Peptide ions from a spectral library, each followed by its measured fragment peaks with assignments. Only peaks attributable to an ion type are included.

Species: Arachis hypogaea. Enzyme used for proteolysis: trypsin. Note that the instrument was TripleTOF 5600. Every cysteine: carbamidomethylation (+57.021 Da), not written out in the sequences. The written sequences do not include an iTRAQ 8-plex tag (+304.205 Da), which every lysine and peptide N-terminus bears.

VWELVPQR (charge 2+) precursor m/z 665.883
175.12 19 y1
286.15 7 y2-NH3
305.21 13 intact tag
376.28 10 a1
383.20 15 y3-NH3
400.23 8 y3
404.28 28 b1
499.30 4 y4
612.38 10 y5
719.40 11 b3
724.40 4 y6-NH3
832.50 8 b4
910.49 4 y7-NH3
927.51 8 y7
931.55 9 b5
1330.78 100 precursor
Probability: 0.95

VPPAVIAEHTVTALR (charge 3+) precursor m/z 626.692
110.07 46 Imm-H
158.09 11 y1-NH3
175.12 24 y1
266.15 25 int. PPA
305.21 10 intact tag
365.22 25 int. PPAV
376.28 8 a1
404.28 100 b1
442.28 6 y4-H2O
460.29 17 y4
559.35 11 y5
605.34 6 y11^2
660.41 39 y6
669.42 18 b4
768.50 16 b5
779.45 8 y7-H2O
797.46 23 y7
908.50 6 y8-H2O
979.54 15 y9-H2O
997.53 19 y9
1110.64 9 y10
1209.68 6 y11
1280.73 8 y12
1377.78 7 y13
1474.83 19 y14
Probability: 0.99

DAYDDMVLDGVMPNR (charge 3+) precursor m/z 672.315
272.14 14 y2-NH3
369.19 25 y3-NH3
386.22 12 y3
392.24 10 a1
420.24 15 b1
491.27 20 b2
500.23 11 y4-NH3
517.27 18 y4
616.33 14 y5
769.37 9 b4
788.38 11 y7
884.39 100 b5
884.44 9 y8-NH3
901.46 16 y8
1015.44 30 b6
1114.48 11 b7
Probability: 0.98

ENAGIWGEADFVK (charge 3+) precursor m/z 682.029
159.09 55 Imm-W
305.21 21 intact tag
406.26 9 a1
434.25 19 b1
451.32 100 y1
535.30 6 y7^2
550.39 28 y2
676.37 44 b4
697.44 18 y3
772.42 6 b5-NH3
789.43 5 b5
975.52 12 b6
1032.54 13 b7
1161.59 13 b8
1347.63 10 b10
Probability: 0.99